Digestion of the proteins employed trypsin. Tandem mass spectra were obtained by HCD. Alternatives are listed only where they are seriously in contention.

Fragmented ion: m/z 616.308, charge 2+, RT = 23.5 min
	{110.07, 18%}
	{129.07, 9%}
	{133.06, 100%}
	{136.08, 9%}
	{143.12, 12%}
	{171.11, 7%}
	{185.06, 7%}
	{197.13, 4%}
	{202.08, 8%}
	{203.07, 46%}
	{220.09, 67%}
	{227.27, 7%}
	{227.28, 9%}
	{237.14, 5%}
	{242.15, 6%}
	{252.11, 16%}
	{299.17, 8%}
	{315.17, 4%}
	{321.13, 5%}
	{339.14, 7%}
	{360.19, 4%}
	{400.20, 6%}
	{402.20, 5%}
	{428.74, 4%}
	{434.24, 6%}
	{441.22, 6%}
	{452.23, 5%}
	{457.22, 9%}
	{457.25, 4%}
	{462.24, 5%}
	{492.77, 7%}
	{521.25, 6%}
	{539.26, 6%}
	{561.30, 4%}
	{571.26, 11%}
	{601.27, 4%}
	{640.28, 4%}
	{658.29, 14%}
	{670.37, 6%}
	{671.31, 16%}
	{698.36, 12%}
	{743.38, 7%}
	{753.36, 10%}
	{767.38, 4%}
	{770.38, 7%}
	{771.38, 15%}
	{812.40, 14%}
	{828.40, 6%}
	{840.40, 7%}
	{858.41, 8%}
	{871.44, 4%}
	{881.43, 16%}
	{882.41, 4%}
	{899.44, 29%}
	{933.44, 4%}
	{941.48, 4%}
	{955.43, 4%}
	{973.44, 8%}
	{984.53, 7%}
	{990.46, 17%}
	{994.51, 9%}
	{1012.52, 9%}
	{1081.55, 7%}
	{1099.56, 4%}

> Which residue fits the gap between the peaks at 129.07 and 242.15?
Between the peaks lies a gap of 113.08, matching leucine or isoleucine (L/I), for which the residue mass is 113.08.

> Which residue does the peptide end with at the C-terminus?
N, asparagine.

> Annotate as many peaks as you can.
- 133.06: y1
- 220.09: y2
- 671.31: y6
- 770.38: y7
- 933.44: y8
- 990.46: y9
- 129.07: b2
- 242.15: b3
- 299.17: b4
- 462.24: b5
- 561.30: b6
- 698.36: b7
- 812.40: b8
- 899.44: b9
- 1012.52: b10
- 1099.56: b11
- 202.08: y2-H2O
- 203.07: y2-NH3
- 315.17: y3-H2O
- 402.20: y4-H2O
- 973.44: y9-NH3
- 881.43: b9-H2O
- 882.41: b9-NH3
- 441.22: b9-H2O++
- 994.51: b10-H2O
- 1081.55: b11-H2O
- 434.24: a5
- 670.37: a7
- 871.44: a9
- 984.53: a10
- 143.12: int. GL-CO
- 171.11: int. GL
- 237.14: int. VH
- 252.11: int. HN
- 321.13: int. HNS-H2O
- 339.14: int. HNS
- 400.20: int. YVH
- 452.23: int. HNSL
- 457.22: int. GYVH
- 110.07: immonium H
- 136.08: immonium Y

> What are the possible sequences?
AGLGYVHNSLSN
Assignment confidence: confident
Alternative assignments: none